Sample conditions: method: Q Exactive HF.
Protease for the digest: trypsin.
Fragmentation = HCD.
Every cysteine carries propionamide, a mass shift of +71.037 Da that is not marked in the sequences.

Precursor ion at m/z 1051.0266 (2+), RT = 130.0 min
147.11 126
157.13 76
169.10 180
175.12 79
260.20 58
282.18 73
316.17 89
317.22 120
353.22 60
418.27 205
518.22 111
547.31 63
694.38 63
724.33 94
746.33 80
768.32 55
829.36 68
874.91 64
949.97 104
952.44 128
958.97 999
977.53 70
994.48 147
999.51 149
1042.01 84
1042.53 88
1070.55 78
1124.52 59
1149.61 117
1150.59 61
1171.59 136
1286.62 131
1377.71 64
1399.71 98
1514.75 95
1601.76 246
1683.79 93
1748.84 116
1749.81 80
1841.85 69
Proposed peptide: LAPAFSDLDTAPSVFETGIK plus a sodium ion in place of a proton (+21.982 Da), site not determined, 0.90
Source protein: ATP synthase subunit beta, chloroplastic (atpB, R9ZU48)
Precursor neutral mass: 2100.039 Da
Assignments: 147.11 = y_1 | 157.13 = a_2 | 169.10 = int(AP) | 260.20 = y_2 | 282.18 = b_3 | 316.17 = int(PAF) | 317.22 = y_3 | 353.22 = b_4 | 418.27 = y_4 | 518.22 = int(PAFSD) | 547.31 = y_5 | 694.38 = y_6 | 874.91 = y_16++ | 949.97 = y_18-H2O++ | 952.44 = b_9 | 958.97 = y_18++ | 977.53 = y_9 | 994.48 = y_19++ | 1042.01 = parent-H2O++ | 1124.52 = b_11 | 1149.61 = y_11 | 1286.62 = y_12 | 1399.71 = y_13 | 1514.75 = y_14 | 1601.76 = y_15 | 1683.79 = b_16 | 1748.84 = y_16 | 1841.85 = b_18